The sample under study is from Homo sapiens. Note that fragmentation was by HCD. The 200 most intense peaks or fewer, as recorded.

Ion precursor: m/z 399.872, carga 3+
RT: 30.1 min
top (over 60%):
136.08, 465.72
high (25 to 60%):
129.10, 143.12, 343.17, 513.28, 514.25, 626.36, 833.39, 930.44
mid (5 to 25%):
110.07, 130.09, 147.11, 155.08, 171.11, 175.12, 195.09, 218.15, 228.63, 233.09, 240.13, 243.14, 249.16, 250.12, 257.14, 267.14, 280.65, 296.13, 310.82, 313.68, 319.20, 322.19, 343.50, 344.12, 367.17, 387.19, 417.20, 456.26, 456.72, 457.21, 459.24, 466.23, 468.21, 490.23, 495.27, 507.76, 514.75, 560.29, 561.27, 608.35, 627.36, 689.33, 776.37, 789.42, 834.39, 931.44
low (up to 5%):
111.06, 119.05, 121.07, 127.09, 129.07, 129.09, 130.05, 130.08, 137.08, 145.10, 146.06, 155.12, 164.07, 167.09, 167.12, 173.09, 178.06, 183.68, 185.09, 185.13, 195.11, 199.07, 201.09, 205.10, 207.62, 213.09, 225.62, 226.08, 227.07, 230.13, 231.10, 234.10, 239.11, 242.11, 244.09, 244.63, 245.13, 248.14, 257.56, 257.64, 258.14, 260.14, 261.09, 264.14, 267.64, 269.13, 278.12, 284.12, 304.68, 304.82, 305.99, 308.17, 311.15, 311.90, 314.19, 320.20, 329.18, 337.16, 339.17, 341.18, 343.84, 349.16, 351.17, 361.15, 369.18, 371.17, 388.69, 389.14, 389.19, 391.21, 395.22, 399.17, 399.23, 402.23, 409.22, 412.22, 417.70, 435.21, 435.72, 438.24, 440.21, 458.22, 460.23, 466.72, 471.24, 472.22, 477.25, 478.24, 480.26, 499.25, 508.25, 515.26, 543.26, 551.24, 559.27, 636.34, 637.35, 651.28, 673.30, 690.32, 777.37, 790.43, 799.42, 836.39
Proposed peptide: AVPPGSETHFR
Estimated confidence: 0.99
Formula: C53H80N16O16 | Explained intensity: 45% | Bond coverage: 9 of 10 | Organism: Homo sapiens | Neutral mass: 1196.594 Da | Order not shown by the fragments: A1-V2
Peak assignments: 110.07 [immonium H]; 143.12 [a2]; 171.11 [b2]; 175.12 [y1]; 230.13 [y3(2+)]; 242.11 [int(PGS)]; 280.65 [y4(2+)]; 310.82 [y8(3+)]; 311.15 [y8(3+) isotope]; 322.19 [y2]; 343.17 [y9(3+)]; 343.50 [y9(3+) isotope]; 343.84 [y9(3+) 2nd isotope]; 388.69 [y6(2+)]; 417.20 [y7(2+)]; 456.72 [y8-18(2+)]; 457.21 [y8-17(2+)]; 459.24 [y3]; 465.72 [y8(2+)]; 466.23 [y8(2+) isotope]; 468.21 [int(PPGSE)]; 514.25 [y9(2+)]; 514.75 [y9(2+) isotope]; 515.26 [y9(2+) 2nd isotope]; 543.26 [y4-17]; 560.29 [y4]; 689.33 [y5]; 776.37 [y6]; 777.37 [y6 isotope]; 833.39 [y7]; 834.39 [y7 isotope]; 930.44 [y8]; 931.44 [y8 isotope]